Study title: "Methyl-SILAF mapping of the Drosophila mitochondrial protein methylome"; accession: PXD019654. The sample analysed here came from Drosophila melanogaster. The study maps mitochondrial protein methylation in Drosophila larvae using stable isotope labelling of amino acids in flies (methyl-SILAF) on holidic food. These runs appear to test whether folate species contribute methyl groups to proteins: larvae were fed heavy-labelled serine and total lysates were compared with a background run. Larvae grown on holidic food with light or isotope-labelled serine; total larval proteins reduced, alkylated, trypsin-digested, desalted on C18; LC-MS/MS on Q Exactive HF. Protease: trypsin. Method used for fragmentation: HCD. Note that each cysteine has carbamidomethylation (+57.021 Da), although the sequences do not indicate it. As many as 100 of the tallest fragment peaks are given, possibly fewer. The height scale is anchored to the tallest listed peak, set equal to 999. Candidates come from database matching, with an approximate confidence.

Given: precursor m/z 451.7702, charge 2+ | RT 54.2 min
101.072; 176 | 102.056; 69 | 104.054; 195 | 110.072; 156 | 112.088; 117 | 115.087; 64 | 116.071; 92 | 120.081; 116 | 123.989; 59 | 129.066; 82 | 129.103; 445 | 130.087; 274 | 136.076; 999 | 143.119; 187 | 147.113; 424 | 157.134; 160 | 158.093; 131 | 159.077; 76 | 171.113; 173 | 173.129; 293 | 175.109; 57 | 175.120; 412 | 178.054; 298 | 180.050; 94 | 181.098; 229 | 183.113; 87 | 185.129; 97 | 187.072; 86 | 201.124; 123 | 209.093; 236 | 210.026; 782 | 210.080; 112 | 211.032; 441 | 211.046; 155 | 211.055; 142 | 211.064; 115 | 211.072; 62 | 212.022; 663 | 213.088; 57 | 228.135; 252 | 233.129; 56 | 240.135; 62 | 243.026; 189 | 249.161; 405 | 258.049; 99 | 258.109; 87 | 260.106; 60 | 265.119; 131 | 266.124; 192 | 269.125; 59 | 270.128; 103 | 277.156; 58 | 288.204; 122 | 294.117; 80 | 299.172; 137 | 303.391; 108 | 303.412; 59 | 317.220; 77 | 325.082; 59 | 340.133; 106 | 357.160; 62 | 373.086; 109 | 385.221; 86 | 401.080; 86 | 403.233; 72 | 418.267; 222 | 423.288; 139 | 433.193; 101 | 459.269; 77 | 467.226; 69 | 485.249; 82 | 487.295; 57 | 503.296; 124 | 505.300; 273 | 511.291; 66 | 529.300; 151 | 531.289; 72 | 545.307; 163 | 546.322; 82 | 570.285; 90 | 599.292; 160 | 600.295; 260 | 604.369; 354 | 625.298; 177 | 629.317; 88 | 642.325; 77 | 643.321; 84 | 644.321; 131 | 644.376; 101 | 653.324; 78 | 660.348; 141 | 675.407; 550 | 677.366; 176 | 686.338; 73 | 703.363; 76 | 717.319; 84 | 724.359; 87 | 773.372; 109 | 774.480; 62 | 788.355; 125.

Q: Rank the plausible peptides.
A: GAVAVGTTVK [99%]

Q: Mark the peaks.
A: y1 (147.11); y5 (505.30); y6 (604.37); y7 (675.41); y8 (774.48); b2 (129.07); b3 (228.14); b4 (299.17); y1-H2O (129.10); y1-NH3 (130.09); y5-H2O (487.30); a2 (101.07)

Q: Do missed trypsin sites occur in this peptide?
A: It has none.

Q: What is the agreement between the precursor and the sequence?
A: With a calculated m/z of 451.7689, the error comes to +2.8 ppm.